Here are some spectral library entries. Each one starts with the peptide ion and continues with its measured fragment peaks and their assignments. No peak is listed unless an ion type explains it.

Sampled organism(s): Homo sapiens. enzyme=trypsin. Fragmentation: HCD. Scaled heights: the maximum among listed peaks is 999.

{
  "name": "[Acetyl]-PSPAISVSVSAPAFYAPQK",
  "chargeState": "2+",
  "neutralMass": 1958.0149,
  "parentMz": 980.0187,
  "peaks": [[112.075, 411, "a1"], [136.076, 55, "imm(Y)"], [169.097, 127, "internal PA"], [199.106, 109, "a2"], [209.091, 444, "b2-H2O"], [227.102, 324, "b2"], [256.128, 58, "internal SPA"], [282.181, 162, "internal PAI"], [369.213, 82, "internal SPAI"], [372.223, 430, "y3"], [377.182, 87, "b4-H2O"], [395.192, 813, "b4"], [443.260, 223, "y4"], [480.280, 152, "a5"], [508.275, 578, "b5"], [550.265, 92, "internal PAFYA"], [577.296, 201, "b6-H2O"], [595.307, 271, "b6"], [606.321, 119, "y5"], [676.366, 302, "b7-H2O"], [694.379, 68, "b7"], [753.396, 82, "y6"], [763.396, 119, "b8-H2O"], [781.406, 122, "b8"], [862.468, 114, "b9-H2O"], [866.966, 136, "y17++"], [921.478, 610, "y8"], [992.515, 271, "y9"], [1079.547, 634, "y10"], [1178.618, 281, "y11"], [1265.649, 771, "y12"], [1364.720, 304, "y13"], [1451.748, 999, "y14"], [1564.826, 182, "y15"], [1732.923, 368, "y17"], [1819.961, 104, "y18"]]
}
Posterior probability: 0.99

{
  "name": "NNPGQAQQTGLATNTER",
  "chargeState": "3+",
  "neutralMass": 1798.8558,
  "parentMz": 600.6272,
  "peaks": [[175.119, 123, "y1"], [212.067, 234, "b2-NH3"], [212.103, 112, "internal NP"], [216.098, 379, "internal TN"], [229.093, 306, "b2"], [230.113, 108, "internal QT"], [283.140, 264, "internal PGQ"], [354.179, 145, "internal PGQA"], [482.236, 138, "internal PGQAQ"], [511.224, 132, "b5"], [519.250, 244, "y4"], [582.266, 103, "b6"], [620.301, 658, "y5"], [673.329, 138, "y6-H2O"], [691.338, 999, "y6"], [710.318, 135, "b7"], [777.392, 154, "y15-H2O++"], [777.885, 97, "y15-NH3++"], [786.400, 143, "y15++"], [804.425, 271, "y7"], [861.443, 764, "y8"], [962.491, 454, "y9"], [979.425, 126, "b10-NH3"], [1073.539, 103, "y10-NH3"], [1090.553, 130, "y10"]]
}
Posterior probability: 0.99

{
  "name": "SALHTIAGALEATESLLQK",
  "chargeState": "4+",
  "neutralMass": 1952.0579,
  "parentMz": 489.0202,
  "peaks": [[129.102, 302, "y1-H2O"], [130.086, 272, "y1-NH3"], [131.081, 294, "a2"], [147.112, 290, "y1"], [173.128, 204, "internal SL-CO"], [199.180, 151, "internal LL-CO"], [201.123, 357, "internal SL"], [227.175, 146, "internal LL"], [231.097, 137, "internal TE"], [242.149, 266, "internal LQ"], [243.133, 201, "internal LE"], [251.149, 194, "internal LH"], [257.160, 247, "y2-H2O"], [258.144, 379, "y2-NH3"], [275.172, 235, "y2"], [388.256, 393, "y3"], [492.260, 148, "b5-H2O"], [510.267, 274, "b5"], [588.371, 749, "y5"], [605.340, 246, "b6-H2O"], [694.386, 135, "b7"], [717.412, 489, "y6"], [751.410, 422, "b8"], [804.440, 225, "b9-H2O"], [818.464, 284, "y7"], [822.446, 999, "b9"], [871.489, 282, "y8-H2O"], [935.533, 288, "b10"]]
}
Posterior probability: 0.99